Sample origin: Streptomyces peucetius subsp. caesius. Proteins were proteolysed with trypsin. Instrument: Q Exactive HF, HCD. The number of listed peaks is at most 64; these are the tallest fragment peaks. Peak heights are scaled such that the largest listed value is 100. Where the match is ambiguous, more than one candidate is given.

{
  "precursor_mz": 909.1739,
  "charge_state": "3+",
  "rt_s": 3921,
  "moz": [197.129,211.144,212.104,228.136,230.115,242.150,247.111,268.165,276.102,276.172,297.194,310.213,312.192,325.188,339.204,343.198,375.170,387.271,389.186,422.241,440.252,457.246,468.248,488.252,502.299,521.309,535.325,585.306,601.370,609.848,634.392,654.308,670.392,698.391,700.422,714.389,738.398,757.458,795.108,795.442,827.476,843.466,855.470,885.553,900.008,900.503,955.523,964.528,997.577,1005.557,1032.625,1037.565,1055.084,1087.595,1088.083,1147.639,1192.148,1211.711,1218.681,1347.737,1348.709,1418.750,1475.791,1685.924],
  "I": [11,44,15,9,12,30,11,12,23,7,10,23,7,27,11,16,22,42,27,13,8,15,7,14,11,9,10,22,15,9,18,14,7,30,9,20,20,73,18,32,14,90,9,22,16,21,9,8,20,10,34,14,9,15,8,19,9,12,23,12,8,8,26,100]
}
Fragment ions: y3 at 387.271; y4 at 502.299; y5 at 601.370; y7 at 757.458; y8 at 885.553; y9 at 1032.625; y10 at 1147.639; y11 at 1218.681; y11(2+) at 609.848; y12 at 1347.737; y13 at 1418.750; y14 at 1475.791; y14(2+) at 738.398; y16 at 1685.924; y16(2+) at 843.466; y17(2+) at 900.008; y19(2+) at 1037.565; y22(2+) at 1192.148; b3 at 242.150; b4 at 343.198; b5 at 440.252; y18-NH3(2+) at 955.523; y19-CH4SO(2+) at 1005.557; b4-H2O at 325.188; b5-H2O at 422.241; b6-H2O at 535.325; b7-H2O at 634.392; internal PI at 211.144; internal GAT-H2O at 212.104; internal GAT at 230.115; internal VM[Oxidation] at 247.111; internal PIG at 268.165; internal M[Oxidation]Q at 276.102; internal FK at 276.172; internal PIV at 310.213; internal TPI at 312.192; internal QLP at 339.204; internal VM[Oxidation]Q at 375.170; internal M[Oxidation]QL at 389.186; internal PIVM[Oxidation] at 457.246; internal PIGAE at 468.248; internal IVM[Oxidation]Q at 488.252; internal PIVM[Oxidation]Q at 585.306; internal PIVM[Oxidation]QL at 698.391; y17(2+) iso1 at 900.503
Best match: LGATPIVM[Oxidation]QLPIGAEADFKGVVDLVR 99%
Modified residues: oxidation on M8
Elemental formula: C123H205N31O36S
Calculated monoisotopic mass: 2724.4884 Da
Precursor error: +4.2 ppm
From protein: Elongation factor G (fusA, A0ABY6IAE1)
Neutral mass: 2724.500 Da